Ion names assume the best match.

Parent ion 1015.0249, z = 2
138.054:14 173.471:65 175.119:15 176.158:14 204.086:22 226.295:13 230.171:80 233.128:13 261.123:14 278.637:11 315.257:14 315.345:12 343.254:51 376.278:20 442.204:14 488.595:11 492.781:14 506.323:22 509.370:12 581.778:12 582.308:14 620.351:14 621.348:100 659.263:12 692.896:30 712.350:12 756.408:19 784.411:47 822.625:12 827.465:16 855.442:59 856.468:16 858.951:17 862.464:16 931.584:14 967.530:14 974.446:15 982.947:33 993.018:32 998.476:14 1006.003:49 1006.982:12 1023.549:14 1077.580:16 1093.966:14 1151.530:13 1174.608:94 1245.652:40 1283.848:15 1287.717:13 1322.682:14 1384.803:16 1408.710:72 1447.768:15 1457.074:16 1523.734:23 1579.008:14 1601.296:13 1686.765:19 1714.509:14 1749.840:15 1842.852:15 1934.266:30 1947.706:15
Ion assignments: y1+ = 175.119; whole tag = 230.171; a1+ = 315.257; b1+ = 343.254; b2+ = 506.323; b3+ = 621.348; b4+ = 784.411; b5+ = 855.442; parent-H2O++ = 1006.003; b7+ = 1023.549; y12+ = 1174.608; y13+ = 1245.652; y14+ = 1408.710; y15+ = 1523.734
Assignment: [TMT6plex]-LYDYAPATGASTAEITR, fairly high, 90%
PTMs: a TMT 6/10/11-plex tag on the N-terminus; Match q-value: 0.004; Precursor neutral mass: 2028.035 Da; Order not shown by the fragments: P6-A7, T8-T16

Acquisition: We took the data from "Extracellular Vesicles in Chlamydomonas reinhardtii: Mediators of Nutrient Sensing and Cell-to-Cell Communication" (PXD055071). The material is from Chlamydomonas reinhardtii. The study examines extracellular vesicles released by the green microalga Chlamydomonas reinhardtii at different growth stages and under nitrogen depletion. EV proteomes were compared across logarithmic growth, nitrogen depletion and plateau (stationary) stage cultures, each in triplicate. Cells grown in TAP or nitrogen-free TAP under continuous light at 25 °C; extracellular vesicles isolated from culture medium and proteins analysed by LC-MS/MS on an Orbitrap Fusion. Sample details: material: extracellular vesicles from culture medium. Enzymatic digestion was performed using trypsin. Acquisition: HCD on Orbitrap Fusion.